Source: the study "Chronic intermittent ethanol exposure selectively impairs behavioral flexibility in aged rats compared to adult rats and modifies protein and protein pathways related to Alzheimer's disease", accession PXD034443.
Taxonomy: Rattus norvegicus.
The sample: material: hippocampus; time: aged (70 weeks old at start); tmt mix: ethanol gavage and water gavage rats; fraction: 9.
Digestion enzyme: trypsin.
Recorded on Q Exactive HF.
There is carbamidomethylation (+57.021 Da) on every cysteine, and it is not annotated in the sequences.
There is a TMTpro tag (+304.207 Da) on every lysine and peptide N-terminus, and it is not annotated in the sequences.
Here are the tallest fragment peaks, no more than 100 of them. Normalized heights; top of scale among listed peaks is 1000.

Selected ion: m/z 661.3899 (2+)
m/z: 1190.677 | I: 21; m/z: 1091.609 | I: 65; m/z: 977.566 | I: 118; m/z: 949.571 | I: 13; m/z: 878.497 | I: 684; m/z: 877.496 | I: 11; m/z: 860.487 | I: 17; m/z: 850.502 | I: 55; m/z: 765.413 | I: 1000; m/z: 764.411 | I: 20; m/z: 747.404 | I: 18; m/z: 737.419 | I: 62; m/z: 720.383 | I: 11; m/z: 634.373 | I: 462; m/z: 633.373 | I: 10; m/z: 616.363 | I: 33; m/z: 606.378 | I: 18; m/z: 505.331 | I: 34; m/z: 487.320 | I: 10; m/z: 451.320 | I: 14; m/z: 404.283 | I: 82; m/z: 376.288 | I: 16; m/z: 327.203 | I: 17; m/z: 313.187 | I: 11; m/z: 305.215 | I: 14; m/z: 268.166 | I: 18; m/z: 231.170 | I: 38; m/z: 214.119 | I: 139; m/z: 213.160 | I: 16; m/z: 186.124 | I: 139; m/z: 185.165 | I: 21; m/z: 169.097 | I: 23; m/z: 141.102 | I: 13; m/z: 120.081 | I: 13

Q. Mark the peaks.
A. 231.170 -> y2+, 404.283 -> b1+, 505.331 -> b2+, 634.373 -> b3+, 765.413 -> b4+, 878.497 -> b5+, 977.566 -> b6+, 1091.609 -> b7+, 1190.677 -> b8+, 213.160 -> y2-H2O+, 327.203 -> y3-H2O+, 487.320 -> b2-H2O+, 616.363 -> b3-H2O+, 747.404 -> b4-H2O+, 860.487 -> b5-H2O+, 376.288 -> a1+, 606.378 -> a3+, 737.419 -> a4+, 850.502 -> a5+, 949.571 -> a6+, 186.124 -> int. VN-CO, 214.119 -> int. VN, 313.187 -> int. VNV, 305.215 -> tag ion

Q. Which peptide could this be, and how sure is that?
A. VTEMLVNVL
Probability: 99%
Close rivals: none in contention

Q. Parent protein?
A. Protein phosphatase 3 catalytic subunit alpha (Ppp3ca, P63329), residues 361 to 369 (not unique: other genes encoding it, 1).